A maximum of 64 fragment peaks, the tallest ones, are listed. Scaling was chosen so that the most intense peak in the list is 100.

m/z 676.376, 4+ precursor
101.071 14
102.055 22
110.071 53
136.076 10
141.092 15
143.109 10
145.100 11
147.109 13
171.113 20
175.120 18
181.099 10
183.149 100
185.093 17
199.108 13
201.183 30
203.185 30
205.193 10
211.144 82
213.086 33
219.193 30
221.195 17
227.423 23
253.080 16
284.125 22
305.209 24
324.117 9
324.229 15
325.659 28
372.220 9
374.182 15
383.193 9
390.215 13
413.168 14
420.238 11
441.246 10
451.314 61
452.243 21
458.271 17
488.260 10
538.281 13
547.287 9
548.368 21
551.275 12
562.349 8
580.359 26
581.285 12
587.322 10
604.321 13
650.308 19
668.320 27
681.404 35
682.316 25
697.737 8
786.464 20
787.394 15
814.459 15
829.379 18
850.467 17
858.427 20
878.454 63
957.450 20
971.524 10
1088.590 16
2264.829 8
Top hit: [+304.2054]-M[+15.9949]ESPIPILPLPTPDAETEK[+304.2054]
How sure: 99%
Mods: an iTRAQ 8-plex tag on the N-terminus, oxidation on M1 and an iTRAQ 8-plex tag on K19
Molecular formula: C107[13C]14H200N26[15N]2O38S
Monoisotopic mass: 2701.4709 Da
Intensity explained: 30%
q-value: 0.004
Protein match: Septin 5 (SEPTIN5, A0A452DK21)
Protein positions: 327-345
Precursor neutral mass: 2701.475 Da
Order not fixed by the main ion series: P4-I5, P6-I7, L8-T12, P13-D14, A15-E16
Fragment annotation: 451.314 [y1], 580.359 [y2], 681.404 [y3], 441.246 [y5(2+)], 547.287 [y7(2+)], 452.243 [b1], 581.285 [b2], 668.320 [b3], 878.454 [b5], 1088.590 [b7], 562.349 [y2-H2O], 538.281 [y7-H2O(2+)], 604.321 [b3-CH4SO], 650.308 [b3-H2O], 814.459 [b5-CH4SO], 413.168 [internal-PDAE], 102.055 [immonium E], 305.209 [cleaved tag]

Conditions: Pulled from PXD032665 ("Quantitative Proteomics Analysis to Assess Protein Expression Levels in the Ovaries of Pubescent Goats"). The origin of the sample is Capra hircus. Sample conditions: strain: Anhui white goat; material: ovary; itraq mix: prepubertal and pubertal ovaries. Peptides were generated by digestion with trypsin. The instrument was Q Exactive HF.